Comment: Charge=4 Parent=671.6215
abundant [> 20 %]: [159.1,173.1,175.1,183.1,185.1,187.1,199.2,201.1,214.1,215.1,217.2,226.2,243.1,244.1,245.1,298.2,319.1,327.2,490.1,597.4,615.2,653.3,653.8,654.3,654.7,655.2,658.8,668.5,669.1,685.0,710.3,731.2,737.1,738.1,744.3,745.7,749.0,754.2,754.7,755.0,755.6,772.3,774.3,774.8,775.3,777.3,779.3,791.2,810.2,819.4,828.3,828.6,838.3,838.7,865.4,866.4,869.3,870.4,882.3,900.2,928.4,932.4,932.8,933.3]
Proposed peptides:
1) LSDYNVQTSQGAILQALRTALKHR [very strong]
Mods: none; Calculated monoisotopic mass: 2682.4565 Da; Precursor mass error: +0.1 ppm; Intensity explained: 22%; From protein: Cytosolic phospholipase A2 delta (PLA2G4D, Q86XP0); Residues: 784-807; Protein's organism: Homo sapiens; Observed mass: 2682.457 Da; Residues whose order the peaks leave open: L1-S2, D3-Q7, G11-A12, I13-Q15, A16-H23
Fragment assignments:
m/z 175.1: y1
m/z 710.3: y12^2
m/z 774.3: y14^2
m/z 838.7: y15^2
m/z 882.3: y16^2
m/z 932.8: y17^2
m/z 828.6: y22^3
m/z 201.1: b2
m/z 810.2: b15^2
m/z 183.1: b2-18
m/z 298.2: b3-18
m/z 173.1: a2
m/z 597.4: y10^2 or b11^2
m/z 737.1: b14-18^2 or y13-18^2
m/z 745.7: b14^2 or y13^2

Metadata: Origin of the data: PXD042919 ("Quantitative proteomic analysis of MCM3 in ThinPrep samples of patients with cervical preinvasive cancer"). In terms of species, the sample is from Homo sapiens. The sample: material: cervical cytology cells (ThinPrep liquid-based sample); method: Orbitrap Fusion Lumos, DDA. Digestion enzyme: trypsin. Fragments were measured at unit resolution, so match them within 0.5 m/z.